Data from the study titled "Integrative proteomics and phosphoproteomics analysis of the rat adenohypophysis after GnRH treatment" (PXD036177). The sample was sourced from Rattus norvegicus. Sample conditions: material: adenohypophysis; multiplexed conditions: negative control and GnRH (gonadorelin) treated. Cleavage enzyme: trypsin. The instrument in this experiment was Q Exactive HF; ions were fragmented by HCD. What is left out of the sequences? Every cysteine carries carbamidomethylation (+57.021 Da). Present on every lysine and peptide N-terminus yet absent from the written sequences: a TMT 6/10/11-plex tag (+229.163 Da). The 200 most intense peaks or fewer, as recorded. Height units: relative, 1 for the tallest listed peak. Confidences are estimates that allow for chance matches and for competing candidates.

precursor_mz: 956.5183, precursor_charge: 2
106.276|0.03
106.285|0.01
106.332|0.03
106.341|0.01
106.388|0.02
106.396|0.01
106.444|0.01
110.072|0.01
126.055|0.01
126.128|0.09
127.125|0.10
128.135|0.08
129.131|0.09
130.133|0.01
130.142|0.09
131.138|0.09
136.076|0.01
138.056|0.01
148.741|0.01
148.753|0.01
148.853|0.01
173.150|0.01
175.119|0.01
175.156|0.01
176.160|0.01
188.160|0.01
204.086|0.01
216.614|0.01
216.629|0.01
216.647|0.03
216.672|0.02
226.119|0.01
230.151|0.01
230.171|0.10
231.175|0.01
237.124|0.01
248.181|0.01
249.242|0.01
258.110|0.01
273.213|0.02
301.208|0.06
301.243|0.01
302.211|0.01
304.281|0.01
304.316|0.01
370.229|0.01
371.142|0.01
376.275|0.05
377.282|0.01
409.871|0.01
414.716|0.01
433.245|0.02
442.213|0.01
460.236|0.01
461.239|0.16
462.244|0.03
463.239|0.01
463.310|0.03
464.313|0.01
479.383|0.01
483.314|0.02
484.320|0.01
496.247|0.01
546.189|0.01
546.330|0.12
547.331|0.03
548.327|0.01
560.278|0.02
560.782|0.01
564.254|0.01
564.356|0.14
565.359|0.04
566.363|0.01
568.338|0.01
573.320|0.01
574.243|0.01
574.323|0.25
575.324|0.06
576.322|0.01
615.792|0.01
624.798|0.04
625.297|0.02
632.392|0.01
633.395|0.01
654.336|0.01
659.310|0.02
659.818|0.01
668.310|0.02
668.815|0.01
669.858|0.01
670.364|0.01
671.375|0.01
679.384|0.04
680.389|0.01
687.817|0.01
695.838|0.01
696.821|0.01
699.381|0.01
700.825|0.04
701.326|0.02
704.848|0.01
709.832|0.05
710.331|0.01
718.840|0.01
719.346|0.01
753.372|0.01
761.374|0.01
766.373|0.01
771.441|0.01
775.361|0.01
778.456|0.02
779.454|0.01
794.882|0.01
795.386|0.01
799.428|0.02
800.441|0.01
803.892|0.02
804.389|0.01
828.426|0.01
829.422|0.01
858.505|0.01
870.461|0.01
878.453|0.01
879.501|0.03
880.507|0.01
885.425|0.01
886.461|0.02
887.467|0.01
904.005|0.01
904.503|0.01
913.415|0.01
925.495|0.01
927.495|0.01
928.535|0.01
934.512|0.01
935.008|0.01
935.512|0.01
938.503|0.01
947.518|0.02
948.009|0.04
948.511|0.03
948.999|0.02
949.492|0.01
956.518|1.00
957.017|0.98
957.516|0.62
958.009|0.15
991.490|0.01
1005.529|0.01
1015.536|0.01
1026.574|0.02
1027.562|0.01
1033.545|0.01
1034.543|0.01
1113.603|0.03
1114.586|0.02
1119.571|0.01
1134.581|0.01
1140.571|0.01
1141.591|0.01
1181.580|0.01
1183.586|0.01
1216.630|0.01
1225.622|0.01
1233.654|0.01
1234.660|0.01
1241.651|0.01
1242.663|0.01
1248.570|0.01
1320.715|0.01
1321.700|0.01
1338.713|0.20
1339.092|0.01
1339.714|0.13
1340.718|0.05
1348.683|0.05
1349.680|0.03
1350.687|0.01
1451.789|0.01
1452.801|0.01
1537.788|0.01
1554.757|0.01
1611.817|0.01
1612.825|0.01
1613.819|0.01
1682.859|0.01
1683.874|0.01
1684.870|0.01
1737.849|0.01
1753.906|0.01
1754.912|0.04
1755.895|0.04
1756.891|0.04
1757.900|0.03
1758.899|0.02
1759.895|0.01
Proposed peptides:
  ACIPQSFTVDTSK (prob. 99%)
Theoretical neutral mass: 1911.0177 Da
Mass error: +2.2 ppm
Intensity explained: 82%
Backbone bonds with an ion: 12 of 12
Source protein: Filamin B (Flnb, A0A0G2JXT8)
Location: 1437-1449
Protein's organism: Rattus norvegicus
Precursor neutral mass: 1911.022 Da
Fragment annotation: y1 (376.275) | y2 (463.310) | y3 (564.356) | y4 (679.384) | y5 (778.456) | y6 (879.501) | y7 (1026.574) | y8 (1113.603) | y9 (1241.651) | y10 (1338.713) | y10²⁺ (669.858) | y11 (1451.789) | y12 (1611.817) | b1 (301.208) | b2 (461.239) | b3 (574.323) | b4 (671.375) | b5 (799.428) | b6 (886.461) | b7 (1033.545) | b8 (1134.581) | b9 (1233.654) | b10 (1348.683) | y10-H2O (1320.715) | y10-NH3 (1321.700) | b7-H2O (1015.536) | b9-NH3 (1216.630) | a1 (273.213) | a2 (433.245) | a3 (546.330) | a5 (771.441) | precursor-H2O²⁺ (947.518) | precursor-NH3²⁺ (948.009) | precursor²⁺ (956.518) | PQ internal (226.119) | cleaved tag (230.171) | tag reporter (126.128) | tag reporter (127.125) | tag reporter (128.135) | tag reporter (129.131) | tag reporter (130.133) | tag reporter (130.142) | tag reporter (131.138) | cleaved tag 13C (231.175) | b1 13C (302.211) | y1 13C (377.282) | b2 13C (462.244) | y2 13C (464.313) | a3 13C (547.331) | y3 13C (565.359) | y3 13C2 (566.363) | b3 13C (575.324) | b3 13C2 (576.322) | y10²⁺ 13C (670.364) | y4 13C (680.389) | y5 13C (779.454) | y6 13C (880.507) | b6 13C (887.467) | precursor-NH3²⁺ 13C (948.511) | precursor²⁺ 13C (957.017) | precursor²⁺ 13C2 (957.516) | precursor²⁺ 13C3 (958.009) | b7 13C (1034.543) | b9 13C (1234.660) | y9 13C (1242.663) | y10 13C (1339.714) | y10 13C2 (1340.718) | b10 13C (1349.680) | b10 13C2 (1350.687) | y11 13C (1452.801) | y12 13C (1612.825) | y12 13C2 (1613.819)